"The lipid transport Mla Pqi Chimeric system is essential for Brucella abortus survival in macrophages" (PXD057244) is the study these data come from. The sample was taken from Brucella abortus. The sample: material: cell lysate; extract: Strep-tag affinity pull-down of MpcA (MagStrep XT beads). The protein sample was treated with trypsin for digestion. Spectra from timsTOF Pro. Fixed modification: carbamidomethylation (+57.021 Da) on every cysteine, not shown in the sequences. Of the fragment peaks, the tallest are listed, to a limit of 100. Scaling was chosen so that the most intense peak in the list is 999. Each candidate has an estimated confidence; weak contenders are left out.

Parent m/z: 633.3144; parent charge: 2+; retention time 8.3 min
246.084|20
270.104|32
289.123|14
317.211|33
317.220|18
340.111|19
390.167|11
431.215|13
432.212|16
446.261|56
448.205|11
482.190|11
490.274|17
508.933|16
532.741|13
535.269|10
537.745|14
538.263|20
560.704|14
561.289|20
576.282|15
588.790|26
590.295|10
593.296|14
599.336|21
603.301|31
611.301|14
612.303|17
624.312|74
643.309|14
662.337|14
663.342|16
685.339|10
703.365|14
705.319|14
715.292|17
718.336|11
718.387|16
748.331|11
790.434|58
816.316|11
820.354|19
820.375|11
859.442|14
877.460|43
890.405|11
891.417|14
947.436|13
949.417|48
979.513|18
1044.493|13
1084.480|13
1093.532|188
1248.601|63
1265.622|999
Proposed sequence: ATDTSKTDEIGK (prob. 0.99)
Modified residues: none
Molecular formula: C51H88N14O23
Calculated monoisotopic mass: 1264.6147 Da
Source protein: DNA gyrase subunit A (gyrA, Q57D40)
Protein positions: 827-838
Annotation:
270.104 → b3-H2O
317.220 → y3
432.212 → int DTSK
446.261 → y4
538.263 → y10-H2O²⁺
561.289 → y5
588.790 → y11-H2O²⁺
624.312 → p-H2O²⁺
662.337 → y6
790.434 → y7
820.375 → b8
859.442 → y8-H2O
877.460 → y8
949.417 → b9
1044.493 → b10-H2O
1093.532 → y10
1265.622 → p